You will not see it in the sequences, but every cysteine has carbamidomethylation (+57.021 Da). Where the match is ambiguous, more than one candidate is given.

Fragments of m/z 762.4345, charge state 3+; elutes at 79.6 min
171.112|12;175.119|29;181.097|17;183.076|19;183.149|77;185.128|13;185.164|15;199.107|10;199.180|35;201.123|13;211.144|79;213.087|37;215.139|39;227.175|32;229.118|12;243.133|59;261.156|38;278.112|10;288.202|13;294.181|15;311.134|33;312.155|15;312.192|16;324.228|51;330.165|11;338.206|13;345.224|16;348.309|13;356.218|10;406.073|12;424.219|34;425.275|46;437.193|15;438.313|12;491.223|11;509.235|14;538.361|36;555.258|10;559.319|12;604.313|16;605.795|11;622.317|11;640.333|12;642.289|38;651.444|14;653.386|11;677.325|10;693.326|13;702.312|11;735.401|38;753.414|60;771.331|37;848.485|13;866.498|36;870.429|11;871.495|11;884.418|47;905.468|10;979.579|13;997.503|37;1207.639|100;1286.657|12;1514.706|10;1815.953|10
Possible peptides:
- EAQPTILILVPLILESMYNK (99%)
Modified residues: none
Elemental formula: C106H177N23O30S
Precursor error: +2.8 ppm
Intensity explained: 54%
Bonds covered: 12 of 19
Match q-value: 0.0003
Protein: AMP-dependent synthetase and ligase (Cthe_1232, A3DET5)
Location: 269-288
Protein's organism: Acetivibrio thermocellus
Order not fixed by the main ion series: E1-I6, P11-L12, N19-K20
Ions assigned: 261.16 = y2; 424.22 = y3; 555.26 = y4; 642.29 = y5; 771.33 = y6; 884.42 = y7; 997.50 = y8; 1207.64 = y10; 640.33 = b6; 753.41 = b7; 866.50 = b8; 979.58 = b9; 183.08 = b2-H2O; 311.13 = b3-H2O; 509.24 = b5-H2O; 622.32 = b6-H2O; 735.40 = b7-H2O; 848.49 = b8-H2O; 294.18 = internal PTI-H2O; 312.16 = internal LES-H2O; 312.19 = internal PTI; 324.23 = internal PLI; 330.17 = internal LES; 338.21 = internal ILE-H2O; 356.22 = internal ILE; 425.28 = internal PTIL; 538.36 = internal PTILI; 651.44 = internal PTILIL; 653.39 = internal PLILES

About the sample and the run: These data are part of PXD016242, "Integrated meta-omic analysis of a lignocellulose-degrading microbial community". Recorded for this sample: organism: SEM1b microbial consortium (Ruminiclostridium thermocellum, Coprothermobacter proteolyticus, Methanothermobacter thermautotrophicus and others); material: cells from culture; medium: spruce cellulose medium; time: 18 h. Digestion of the proteins employed trypsin. Spectra were recorded on Q Exactive using HCD fragmentation.